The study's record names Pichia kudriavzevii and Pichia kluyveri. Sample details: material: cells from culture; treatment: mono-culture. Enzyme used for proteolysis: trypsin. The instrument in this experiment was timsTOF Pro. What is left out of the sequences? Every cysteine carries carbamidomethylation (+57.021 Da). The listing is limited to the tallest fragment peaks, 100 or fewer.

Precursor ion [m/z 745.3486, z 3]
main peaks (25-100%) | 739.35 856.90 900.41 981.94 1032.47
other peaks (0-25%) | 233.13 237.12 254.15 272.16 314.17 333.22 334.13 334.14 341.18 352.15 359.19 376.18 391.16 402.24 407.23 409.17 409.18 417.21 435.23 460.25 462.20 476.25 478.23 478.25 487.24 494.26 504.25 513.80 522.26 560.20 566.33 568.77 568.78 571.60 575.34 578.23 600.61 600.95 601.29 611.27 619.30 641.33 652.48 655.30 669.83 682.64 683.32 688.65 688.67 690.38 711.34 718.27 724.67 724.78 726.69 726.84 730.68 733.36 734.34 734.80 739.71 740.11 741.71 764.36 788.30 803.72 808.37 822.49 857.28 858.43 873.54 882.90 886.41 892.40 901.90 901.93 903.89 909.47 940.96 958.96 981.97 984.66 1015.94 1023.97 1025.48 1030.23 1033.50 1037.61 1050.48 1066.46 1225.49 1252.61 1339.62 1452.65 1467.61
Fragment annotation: 333.22 [y3], 575.34 [y5], 690.38 [y6], 568.78 [y10 2+], 669.83 [y12 2+], 1452.65 [y13], 726.84 [y13 2+], 808.37 [y14 2+], 856.90 [y15 2+], 900.41 [y16 2+], 981.94 [y17 2+], 1032.47 [y18 2+], 688.65 [y18 3+], 272.16 [b3], 522.26 [b5], 619.30 [b6], 254.15 [b3-H2O], 417.21 [b4-H2O], 504.25 [b5-H2O], 601.29 [b6-H2O], 764.36 [b7-H2O], 494.26 [a5], 739.35 [precursor-H2O 3+]
Potential peptides:
* GLTYSPYNSDGTCKDLESVK | very strong, 99%
PTMs: only the fixed ones
Formula: C95H148N24O36S
Monoisotopic mass: 2233.0209 Da
Intensity explained: 69%
Backbone bonds with an ion: 11 of 19
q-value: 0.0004
Measured neutral mass: 2233.024 Da
Residues the ladder does not order: G1-L2, S9-D10, G11-K14, L16-E17, S18-K20